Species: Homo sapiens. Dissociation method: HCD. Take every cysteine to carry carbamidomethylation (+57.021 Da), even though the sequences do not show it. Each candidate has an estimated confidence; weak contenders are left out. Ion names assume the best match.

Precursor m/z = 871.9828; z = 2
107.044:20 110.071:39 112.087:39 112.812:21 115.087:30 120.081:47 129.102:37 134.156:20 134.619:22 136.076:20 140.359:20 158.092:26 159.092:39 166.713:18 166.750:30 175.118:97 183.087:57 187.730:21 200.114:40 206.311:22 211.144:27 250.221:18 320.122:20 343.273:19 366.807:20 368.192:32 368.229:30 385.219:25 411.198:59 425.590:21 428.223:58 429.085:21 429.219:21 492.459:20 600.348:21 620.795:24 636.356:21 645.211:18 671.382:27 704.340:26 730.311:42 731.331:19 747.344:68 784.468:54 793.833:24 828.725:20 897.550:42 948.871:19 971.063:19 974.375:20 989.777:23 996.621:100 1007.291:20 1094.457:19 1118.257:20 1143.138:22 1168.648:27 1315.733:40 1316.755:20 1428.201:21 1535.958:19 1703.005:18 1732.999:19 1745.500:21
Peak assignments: y10 (996.62), y1 (175.12), b6 (747.34), b3-17 (411.20), b3 (428.22), y8 (784.47), immonium F (120.08), y9 (897.55), b6-17 (730.31), y13 (1315.73), b1 (200.11), immonium R-17 (112.09), y3-17 (368.23), int PL (211.14), y7 (671.38), y1-17 (158.09), y6 (600.35), int DFG (320.12)
Best candidate: (carb)-RLDFGDVLLATGGPLR, probability 0.99
Chemical formula: C77H127N23O23
Precursor error: +2.0 ppm
Share of listed intensity explained: 44%
Cleavages seen: 8 of 15
Protein match: Perforin-1 (PRF1, P14222)
Location: 464-479
Organism: Homo sapiens
Precursor neutral mass: 1741.951 Da
Residues the ladder does not order: L2-D3, F4-D6, T11-L15